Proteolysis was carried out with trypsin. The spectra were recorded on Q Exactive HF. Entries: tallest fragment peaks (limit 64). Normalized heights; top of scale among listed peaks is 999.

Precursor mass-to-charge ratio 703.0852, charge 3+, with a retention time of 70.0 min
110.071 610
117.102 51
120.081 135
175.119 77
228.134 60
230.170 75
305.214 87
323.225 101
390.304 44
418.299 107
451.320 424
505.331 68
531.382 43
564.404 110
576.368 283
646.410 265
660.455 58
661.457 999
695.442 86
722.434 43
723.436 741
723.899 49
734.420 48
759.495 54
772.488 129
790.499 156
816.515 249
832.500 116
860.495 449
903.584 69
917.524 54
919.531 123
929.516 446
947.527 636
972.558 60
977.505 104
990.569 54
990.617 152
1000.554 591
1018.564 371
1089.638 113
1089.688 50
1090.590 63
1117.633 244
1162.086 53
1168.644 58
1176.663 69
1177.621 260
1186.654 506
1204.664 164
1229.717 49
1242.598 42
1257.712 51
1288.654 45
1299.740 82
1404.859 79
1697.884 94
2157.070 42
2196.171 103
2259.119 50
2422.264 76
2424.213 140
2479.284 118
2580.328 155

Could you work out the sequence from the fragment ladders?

The 3+ precursor ion, m/z 703.0852, has neutral mass 2106.234 Da.

The y-ion series, read from the C-terminus, with a start of 19.018 (water plus a proton):
y1 451.320: +432.302 = K(+304.21)
y2 564.404: +113.084 = L/I
y3 661.457: +97.053 = P
y4 790.499: +129.042 = E
y5 903.584: +113.085 = L/I
y6 990.617: +87.033 = S
y7 1089.688: +99.071 = V
Difference between MH+ and the last y ion: 1017.55 = residues left unassigned

b ladder, read from the N-terminal end, beginning with a proton (1.007):
b2 505.331: +504.324 = tentatively L/I + S, or T + V, after taking off the terminal +304.21, order unknown
b3 576.368: +71.037 = A
b4 723.436: +147.068 = F
b5 860.495: +137.059 = H
b6 947.527: +87.032 = S
b7 1018.564: +71.037 = A
b8 1117.633: +99.069 = V
b9 1204.664: +87.031 = S

Sequence with mass gaps: (504.324 Da)AFHSAVSLEPLK[TMTpro]. Read L as L or I.

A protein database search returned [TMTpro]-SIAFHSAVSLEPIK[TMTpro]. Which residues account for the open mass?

[TMTpro]-SI weighs 504.323, for the gap of 504.324.
The whole peptide comes to 2106.233 Da, against 2106.234 measured.

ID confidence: very strong, 98%
Ion assignments: imm H (110.071), imm F (120.081), cleaved tag (305.214), y(1) (451.320), b(2) (505.331), y(2) (564.404), b(3) (576.368), y(3) (661.457), a(4) (695.442), b(4) (723.436), b(11)^2 (723.899), y(4)-H2O (772.488), y(4) (790.499), a(5) (832.500), b(5) (860.495), y(5) (903.584), a(6) (919.531), b(6)-H2O (929.516), b(6) (947.527), a(7) (990.569), y(6) (990.617), b(7)-H2O (1000.554), b(7) (1018.564), a(8) (1089.638), y(7) (1089.688), b(8) (1117.633), a(9) (1176.663), b(9)-H2O (1186.654), b(9) (1204.664), b(10)-H2O (1299.740)